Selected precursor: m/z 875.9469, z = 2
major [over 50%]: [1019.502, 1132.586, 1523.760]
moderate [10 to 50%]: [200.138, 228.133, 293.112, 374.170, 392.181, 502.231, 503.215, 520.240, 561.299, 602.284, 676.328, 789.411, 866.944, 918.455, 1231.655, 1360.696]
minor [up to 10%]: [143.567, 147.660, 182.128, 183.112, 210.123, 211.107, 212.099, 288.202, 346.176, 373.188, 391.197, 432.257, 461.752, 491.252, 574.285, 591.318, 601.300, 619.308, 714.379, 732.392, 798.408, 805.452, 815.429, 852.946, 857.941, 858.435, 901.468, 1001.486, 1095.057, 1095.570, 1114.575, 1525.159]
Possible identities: {"QVYEVLTELDQ(deam)GSLR": 0.99}
PTMs: deamidation on Q11 | Error: +0.4 ppm | Intensity explained: 92% | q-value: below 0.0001 | Protein: 2,3,4,5-tetrahydropyridine-2,6-dicarboxylate N-succinyltransferase (dapD, A0A0D8FWR3) | Observed mass: 1749.879 Da
What each peak is: a2 at 200.138, b2-H2O at 210.123, b2-NH3 at 211.107, b2 at 228.133, y2 at 288.202, internal-YE at 293.112, b3-H2O at 373.188, b3-NH3 at 374.170, b3 at 391.197, internal-VYE at 392.181, y4 at 432.257, internal-VYEV at 491.252, b4-H2O at 502.231, b4-NH3 at 503.215, b4 at 520.240, y5 at 561.299, a5 at 591.318, b5-H2O at 601.300, b5-NH3 at 602.284, b5 at 619.308, y6 at 676.328, b6-H2O at 714.379, b6 at 732.392, y7 at 789.411, b7-H2O at 815.429, precursor-H2O++ at 866.944, y8 at 918.455, y9-H2O at 1001.486, y9 at 1019.502, y10-H2O at 1114.575, y10 at 1132.586, y11 at 1231.655, y12 at 1360.696, y13 at 1523.760

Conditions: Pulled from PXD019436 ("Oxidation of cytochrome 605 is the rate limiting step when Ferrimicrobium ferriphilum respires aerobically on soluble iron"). Organism(s): Ferrimicrobium acidiphilum DSM 19497. Experimental condition: strain: DSM 19497; material: cells. Peptides were produced with trypsin as the protease. Acquired on Orbitrap Fusion with HCD.